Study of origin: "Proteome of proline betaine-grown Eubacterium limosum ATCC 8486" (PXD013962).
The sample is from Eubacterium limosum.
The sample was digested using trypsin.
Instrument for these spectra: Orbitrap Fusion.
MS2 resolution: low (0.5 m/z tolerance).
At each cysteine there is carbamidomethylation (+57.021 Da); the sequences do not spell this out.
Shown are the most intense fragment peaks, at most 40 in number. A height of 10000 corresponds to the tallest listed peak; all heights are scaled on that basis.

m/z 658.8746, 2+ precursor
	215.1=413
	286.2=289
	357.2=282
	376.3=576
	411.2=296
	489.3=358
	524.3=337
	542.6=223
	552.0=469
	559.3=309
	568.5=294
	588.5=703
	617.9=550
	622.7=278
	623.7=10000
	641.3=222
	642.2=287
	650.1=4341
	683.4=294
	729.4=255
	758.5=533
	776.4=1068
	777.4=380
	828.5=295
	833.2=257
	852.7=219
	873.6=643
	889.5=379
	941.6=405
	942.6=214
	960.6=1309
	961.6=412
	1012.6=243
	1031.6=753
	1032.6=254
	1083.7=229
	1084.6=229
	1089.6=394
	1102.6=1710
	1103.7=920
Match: TLAASDGIVIAASK
Assignment confidence: 0.99
Modified residues: none
Matched intensity: 51%
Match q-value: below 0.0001
Neutral mass: 1315.735 Da
Residues the ladder does not order: T1-L2, G7-I8, S13-K14
Assigned peaks: 376.3 = y4, 489.3 = y5, 588.5 = y6, 758.5 = y8, 873.6 = y9, 960.6 = y10, 1031.6 = y11, 1102.6 = y12, 552.0 = y12^2, 215.1 = b2, 286.2 = b3, 357.2 = b4, 559.3 = b6, 729.4 = b8, 828.5 = b9, 941.6 = b10, 1012.6 = b11, 1083.7 = b12, 683.4 = y7-18, 1084.6 = y12-18, 650.1 = precursor-18^2, 961.6 = y10 iso1, 1032.6 = y11 iso1, 1103.7 = y12 iso1